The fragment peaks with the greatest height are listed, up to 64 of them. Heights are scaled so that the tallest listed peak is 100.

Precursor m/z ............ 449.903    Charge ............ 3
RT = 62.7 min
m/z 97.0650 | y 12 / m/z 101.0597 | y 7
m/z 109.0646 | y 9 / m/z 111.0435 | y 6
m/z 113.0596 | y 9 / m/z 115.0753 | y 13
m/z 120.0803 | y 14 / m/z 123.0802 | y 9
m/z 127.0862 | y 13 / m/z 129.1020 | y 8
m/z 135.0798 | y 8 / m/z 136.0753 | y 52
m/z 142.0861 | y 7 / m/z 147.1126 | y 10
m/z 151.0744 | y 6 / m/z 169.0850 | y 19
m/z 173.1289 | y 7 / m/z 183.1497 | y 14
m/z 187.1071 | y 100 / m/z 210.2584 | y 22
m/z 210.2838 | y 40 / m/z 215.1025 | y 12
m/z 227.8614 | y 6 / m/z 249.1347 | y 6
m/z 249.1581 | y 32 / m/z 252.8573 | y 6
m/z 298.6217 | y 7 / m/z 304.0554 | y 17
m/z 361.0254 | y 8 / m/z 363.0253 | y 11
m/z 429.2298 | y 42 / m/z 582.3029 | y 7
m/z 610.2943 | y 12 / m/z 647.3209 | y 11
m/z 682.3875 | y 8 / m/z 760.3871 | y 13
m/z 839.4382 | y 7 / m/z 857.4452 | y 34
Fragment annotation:
- 147.1126: y1+
- 647.3209: y5+
- 760.3871: y6+
- 857.4452: y7+
- 429.2298: y7++
- 215.1025: b2+
- 129.1020: y1-H2O+
- 839.4382: y7-H2O+
- 187.1071: a2+
- 610.2943: int(PLDHF)
- 120.0803: imm(F)
- 136.0753: imm(Y)
ID: DVYLPLDHFTK - near certain
Mods: none; Calculated monoisotopic mass: 1346.6871 Da; Matched intensity: 50%; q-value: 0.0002; Protein: RNA recognition motif-containing protein (TGME49_270640, S8F4M6); Position in protein: 33-43; Protein's organism: Toxoplasma gondii; Order not fixed by the main ion series: D1-V2, Y3-L4, D7-T10

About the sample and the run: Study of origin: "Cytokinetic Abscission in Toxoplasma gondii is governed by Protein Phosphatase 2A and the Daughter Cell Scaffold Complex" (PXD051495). Derived from Toxoplasma gondii. Protease: trypsin. Acquisition instrument: Q Exactive HF.